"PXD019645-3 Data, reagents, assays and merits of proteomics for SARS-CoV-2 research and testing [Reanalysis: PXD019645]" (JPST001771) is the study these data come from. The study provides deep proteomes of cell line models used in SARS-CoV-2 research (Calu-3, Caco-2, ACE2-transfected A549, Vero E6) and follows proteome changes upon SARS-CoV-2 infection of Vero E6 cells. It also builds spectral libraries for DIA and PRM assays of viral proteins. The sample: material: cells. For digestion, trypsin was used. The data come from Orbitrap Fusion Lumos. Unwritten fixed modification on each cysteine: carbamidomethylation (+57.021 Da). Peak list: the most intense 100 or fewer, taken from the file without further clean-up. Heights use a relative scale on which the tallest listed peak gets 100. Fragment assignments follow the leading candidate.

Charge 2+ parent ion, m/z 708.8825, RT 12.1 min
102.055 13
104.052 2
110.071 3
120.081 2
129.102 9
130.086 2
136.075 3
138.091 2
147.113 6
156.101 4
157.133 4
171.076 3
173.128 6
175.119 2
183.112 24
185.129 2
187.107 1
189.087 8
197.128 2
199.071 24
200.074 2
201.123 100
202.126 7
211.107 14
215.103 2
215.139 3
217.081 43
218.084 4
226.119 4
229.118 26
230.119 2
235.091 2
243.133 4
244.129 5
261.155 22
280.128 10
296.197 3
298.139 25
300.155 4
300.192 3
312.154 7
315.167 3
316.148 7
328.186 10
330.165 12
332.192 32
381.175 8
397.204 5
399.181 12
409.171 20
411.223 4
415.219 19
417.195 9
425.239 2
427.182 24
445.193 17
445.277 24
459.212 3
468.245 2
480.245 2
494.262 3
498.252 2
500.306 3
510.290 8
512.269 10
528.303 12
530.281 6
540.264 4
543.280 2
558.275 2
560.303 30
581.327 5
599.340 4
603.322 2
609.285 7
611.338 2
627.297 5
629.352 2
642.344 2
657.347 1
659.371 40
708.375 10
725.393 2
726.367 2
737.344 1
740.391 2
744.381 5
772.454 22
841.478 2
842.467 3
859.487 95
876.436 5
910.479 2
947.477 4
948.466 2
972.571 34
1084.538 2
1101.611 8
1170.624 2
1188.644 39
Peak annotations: 147.113 [y1] | 261.155 [y2] | 332.192 [y3] | 445.277 [y4] | 560.303 [y5] | 659.371 [y6] | 772.454 [y7] | 859.487 [y8] | 972.571 [y9] | 1101.611 [y10] | 1188.644 [y11] | 229.118 [b2] | 316.148 [b3] | 445.193 [b4] | 558.275 [b5] | 129.102 [y1-H2O] | 130.086 [y1-NH3] | 244.129 [y2-NH3] | 315.167 [y3-NH3] | 543.280 [y5-NH3] | 642.344 [y6-NH3] | 841.478 [y8-H2O] | 842.467 [y8-NH3] | 1170.624 [y11-H2O] | 211.107 [b2-H2O] | 298.139 [b3-H2O] | 427.182 [b4-H2O] | 540.264 [b5-H2O] | 627.297 [b6-H2O] | 102.055 [a1] | 201.123 [a2] | 417.195 [a4] | 530.281 [a5] | 157.133 [internal-IA-CO] | 185.129 [internal-IA] | 187.107 [internal-VS] | 189.087 [internal-SE-CO] | 199.071 [internal-SE-H2O] | 215.103 [internal-VD] | 215.139 [internal-EI-CO] | 217.081 [internal-SE] | 243.133 [internal-EI] | 300.155 [internal-DIA] | 300.192 [internal-SIV] | 312.154 [internal-SEI-H2O] | 328.186 [internal-IVD] | 330.165 [internal-SEI] | 415.219 [internal-SIVD] | 200.074 [internal-SE-H2O 13C] | 202.126 [a2 13C] | 218.084 [internal-SE 13C] | 230.119 [b2 13C]
Match: EVSEISIVDIANK (99%)
Modifications: none
Monoisotopic mass: 1415.7508 Da
Precursor error: -0.2 ppm
Backbone bonds with an ion: 11 of 12
Order not fixed by the main ion series: E1-V2